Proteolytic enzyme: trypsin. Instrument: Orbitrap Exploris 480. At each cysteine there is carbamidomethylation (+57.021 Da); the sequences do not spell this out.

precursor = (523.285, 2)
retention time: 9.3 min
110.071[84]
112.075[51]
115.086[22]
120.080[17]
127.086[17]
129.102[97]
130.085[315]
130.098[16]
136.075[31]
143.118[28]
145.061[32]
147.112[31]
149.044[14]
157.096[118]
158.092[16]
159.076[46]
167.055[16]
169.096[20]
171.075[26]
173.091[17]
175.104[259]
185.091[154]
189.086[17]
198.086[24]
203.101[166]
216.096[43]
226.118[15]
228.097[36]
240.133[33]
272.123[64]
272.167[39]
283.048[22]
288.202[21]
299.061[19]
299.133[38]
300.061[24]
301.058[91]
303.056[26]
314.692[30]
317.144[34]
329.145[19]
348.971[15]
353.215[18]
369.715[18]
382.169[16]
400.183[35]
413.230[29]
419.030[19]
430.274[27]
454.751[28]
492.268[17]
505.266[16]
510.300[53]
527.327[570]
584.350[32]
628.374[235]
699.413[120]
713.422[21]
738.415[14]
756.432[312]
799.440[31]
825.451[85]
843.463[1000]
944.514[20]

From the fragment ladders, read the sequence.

For precursor m/z 523.285 and charge 2+: neutral mass 1044.555 Da.

Reading the y ions from the C-terminus, with water plus a proton (19.018) as the start:
y2 288.202: +269.184 = a gap consistent with L/I + R
y4 430.274: +142.072 = possibly A + A
y5 527.327: +97.053 = P
y6 628.374: +101.047 = T
y7 699.413: +71.039 = A
y8 756.432: +57.019 = G
y9 843.463: +87.031 = S
y10 944.514: +101.051 = T
From the final y ion to the full peptide (MH+): 101.05 = T

Together the steps give TTSGATP<gap 142.072><gap 269.184>, with each open stretch written as its mass.

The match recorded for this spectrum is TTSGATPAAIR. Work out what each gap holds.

142.072 Da is AA, whose residues add up to 142.074.
269.184 Da is IR, whose residues add up to 269.185.
Peptide mass: 1044.556 Da (calculated).

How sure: 0.99
Matched peaks: 145.061 internal SG; 158.092 y1-NH3; 169.096 internal PA; 171.075 internal TS-H2O; 173.091 internal AT; 175.104 a2; 185.091 b2-H2O; 189.086 internal TS; 198.086 internal SGA-H2O; 203.101 b2; 216.096 internal SGA; 240.133 internal PAA; 272.123 b3-H2O; 288.202 y2; 314.692 y6²⁺; 317.144 internal TSGA; 329.145 b4-H2O; 353.215 internal PAAI; 369.715 y8-H2O²⁺; 400.183 b5-H2O; 413.230 y9-H2O²⁺; 430.274 y4; 510.300 y5-NH3; 527.327 y5; 628.374 y6; 699.413 y7; 738.415 y8-H2O; 756.432 y8; 825.451 y9-H2O; 843.463 y9; 944.514 y10